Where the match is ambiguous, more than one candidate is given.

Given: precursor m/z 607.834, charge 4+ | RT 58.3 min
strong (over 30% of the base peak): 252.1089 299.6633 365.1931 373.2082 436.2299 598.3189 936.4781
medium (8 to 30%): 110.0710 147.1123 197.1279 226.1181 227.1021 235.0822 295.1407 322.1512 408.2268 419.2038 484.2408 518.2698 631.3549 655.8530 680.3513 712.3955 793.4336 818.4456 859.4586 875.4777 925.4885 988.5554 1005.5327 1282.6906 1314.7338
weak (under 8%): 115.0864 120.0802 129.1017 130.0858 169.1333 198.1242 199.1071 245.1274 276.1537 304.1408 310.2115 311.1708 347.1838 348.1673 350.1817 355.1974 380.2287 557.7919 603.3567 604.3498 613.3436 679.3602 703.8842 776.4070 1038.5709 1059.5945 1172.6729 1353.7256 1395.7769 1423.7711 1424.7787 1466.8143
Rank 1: NHLAPFLPSHPVIPT[Dehydrated]GGIPQPEK
Confidence: 0.85
Chemical formula: C114H174N30O29 | Calculated monoisotopic mass: 2427.3063 Da | Matched intensity: 85% | Backbone bonds with an ion: 13 of 22 | Precursor neutral mass: 2427.307 Da | Order taken from the database: N1-H2, P5-F6, P8-H10, P11-V12, P14-G17, P19-Q20
Peak labels:
m/z 147.1123: y1
m/z 276.1537: y2
m/z 373.2082: y3
m/z 598.3189: y5
m/z 299.6633: y5^2
m/z 1005.5327: y10
m/z 1314.7338: y13
m/z 818.4456: y16^2
m/z 252.1089: b2
m/z 365.1931: b3
m/z 436.2299: b4
m/z 680.3513: b6
m/z 793.4336: b7
m/z 557.7919: b10^2
m/z 655.8530: b12^2
m/z 1423.7711: b13
m/z 712.3955: b13^2
m/z 859.4586: b17^2
m/z 129.1017: y1-18
m/z 130.0858: y1-17
m/z 355.1974: y3-18
m/z 484.2408: y4-17
m/z 235.0822: b2-17
m/z 347.1838: b3-18
m/z 348.1673: b3-17
m/z 419.2038: b4-17
m/z 776.4070: b7-17
m/z 703.8842: b13-17^2
m/z 169.1333: int PV-28
m/z 197.1279: int PV
m/z 198.1242: int PQ-28
m/z 199.1071: int PE-28
m/z 226.1181: int PQ
m/z 227.1021: int PE
m/z 245.1274: int PF
m/z 295.1407: int PT[Dehydrated]GG
m/z 304.1408: int PSH-18
m/z 310.2115: int PVI
m/z 311.1708: int T[Dehydrated]GGI
m/z 322.1512: int PSH
m/z 408.2268: int PT[Dehydrated]GGI
m/z 518.2698: int PSHPV
m/z 631.3549: int PSHPVI
m/z 679.3602: int PFLPSH
m/z 110.0710: immonium H
m/z 120.0802: immonium F
m/z 1424.7787: b13 iso1

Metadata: Organism of origin: Arabidopsis thaliana. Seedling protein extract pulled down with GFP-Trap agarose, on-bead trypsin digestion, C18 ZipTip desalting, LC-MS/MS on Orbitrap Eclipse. Digested with trypsin. Spectra were recorded on Orbitrap Eclipse using HCD fragmentation.